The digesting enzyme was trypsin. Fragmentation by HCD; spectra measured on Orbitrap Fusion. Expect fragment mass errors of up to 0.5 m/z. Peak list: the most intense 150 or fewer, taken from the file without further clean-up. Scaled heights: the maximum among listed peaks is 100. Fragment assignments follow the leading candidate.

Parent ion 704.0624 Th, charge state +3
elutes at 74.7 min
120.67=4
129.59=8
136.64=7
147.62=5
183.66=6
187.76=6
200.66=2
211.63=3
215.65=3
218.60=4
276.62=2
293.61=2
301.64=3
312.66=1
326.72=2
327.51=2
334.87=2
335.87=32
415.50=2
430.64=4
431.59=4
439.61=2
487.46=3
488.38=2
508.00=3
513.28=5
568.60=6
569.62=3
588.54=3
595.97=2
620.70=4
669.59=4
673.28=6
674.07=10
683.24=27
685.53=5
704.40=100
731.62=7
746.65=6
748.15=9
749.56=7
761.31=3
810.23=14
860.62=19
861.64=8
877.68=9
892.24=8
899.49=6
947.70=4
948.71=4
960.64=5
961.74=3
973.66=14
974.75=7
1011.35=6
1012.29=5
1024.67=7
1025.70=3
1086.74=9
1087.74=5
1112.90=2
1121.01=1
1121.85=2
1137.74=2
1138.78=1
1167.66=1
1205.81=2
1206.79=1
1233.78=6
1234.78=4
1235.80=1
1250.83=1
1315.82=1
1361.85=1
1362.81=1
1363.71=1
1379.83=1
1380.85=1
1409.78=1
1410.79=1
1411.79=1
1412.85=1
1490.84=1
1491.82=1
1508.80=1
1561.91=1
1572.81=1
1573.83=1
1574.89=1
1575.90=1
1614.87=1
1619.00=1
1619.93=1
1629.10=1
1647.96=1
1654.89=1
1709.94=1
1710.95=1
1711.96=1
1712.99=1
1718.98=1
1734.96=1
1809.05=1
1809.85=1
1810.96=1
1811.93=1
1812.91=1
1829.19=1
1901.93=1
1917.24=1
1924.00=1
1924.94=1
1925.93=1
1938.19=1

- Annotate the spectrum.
  y7	749.56
y8 +K	877.68
y8++	439.61
y9 +F	1024.67
y10 +L	1137.74
y11 +L	1250.83
b5	568.60
b6 +Y	731.62
b7 +E	860.62
b8 +L	973.66
b8++	487.46
b9 +L	1086.74
b10 +F	1233.78
a10	1205.81
b7 M+1	861.64
b8 M+1	974.75
y9 M+1	1025.70
b9 M+1	1087.74
y10 M+1	1138.78
b10 M+1	1234.78

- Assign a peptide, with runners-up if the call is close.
  NRIAIYELLFKEGVM(+15.99)VAK
Est. probability: 99%
Also possible: none found

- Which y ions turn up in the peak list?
  y7, y8, y9, y10 and y11.

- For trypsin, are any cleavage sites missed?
  The number of missed sites is 2: after R2 and K11.